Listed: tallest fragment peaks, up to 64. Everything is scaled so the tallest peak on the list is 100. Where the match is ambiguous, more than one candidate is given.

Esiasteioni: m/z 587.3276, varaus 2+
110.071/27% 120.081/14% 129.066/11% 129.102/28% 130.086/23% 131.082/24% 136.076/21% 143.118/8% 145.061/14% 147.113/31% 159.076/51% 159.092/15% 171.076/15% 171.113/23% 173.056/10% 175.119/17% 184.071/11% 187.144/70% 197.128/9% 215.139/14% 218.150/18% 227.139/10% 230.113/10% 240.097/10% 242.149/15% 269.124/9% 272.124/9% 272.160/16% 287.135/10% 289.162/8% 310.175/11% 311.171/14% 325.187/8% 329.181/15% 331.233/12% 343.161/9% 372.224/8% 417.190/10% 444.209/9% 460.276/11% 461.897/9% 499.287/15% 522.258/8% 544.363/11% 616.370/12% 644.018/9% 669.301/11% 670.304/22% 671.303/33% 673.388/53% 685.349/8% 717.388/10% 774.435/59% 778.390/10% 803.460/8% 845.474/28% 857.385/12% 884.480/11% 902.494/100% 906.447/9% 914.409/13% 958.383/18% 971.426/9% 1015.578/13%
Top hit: SALGATGGVEIAK (99%)
PTMs: none
Bond coverage: 10 of 12
Protein: Probable phosphate transport protein mir1 (A0A0F7SRC9)
Location: 353-365
Protein's organism: Phaffia rhodozyma
Stretches of unproven order: S1-A2, G8-V9
Explained peaks: 129.066 [GA internal]; 129.102 [y1-H2O+]; 130.086 [y1-NH3+]; 131.082 [a2+]; 143.118 [LG-CO internal]; 147.113 [y1+]; 159.076 [b2+]; 171.113 [LG internal]; 218.150 [y2+]; 230.113 [GAT internal]; 242.149 [ALG internal]; 272.160 [b3+]; 287.135 [GATG internal]; 311.171 [b4-H2O+]; 329.181 [b4+]; 331.233 [y3+]; 343.161 [GGVE internal]; 460.276 [y4+]; 499.287 [y11-H2O++]; 616.370 [y6+]; 673.388 [y7+]; 774.435 [y8+]; 845.474 [y9+]; 884.480 [y10-H2O+]; 902.494 [y10+]; 1015.578 [y11+]

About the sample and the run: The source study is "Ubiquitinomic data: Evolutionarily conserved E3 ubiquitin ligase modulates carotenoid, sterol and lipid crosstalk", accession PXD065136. Origin (species): Phaffia rhodozyma. Experimental condition: strain: CBS 6938; genotype: wild type; material: cells; time: 12 h culture; extract: K-ε-GG ubiquitin remnant peptide enrichment. Digested with trypsin. Acquired on Q Exactive HF-X with HCD.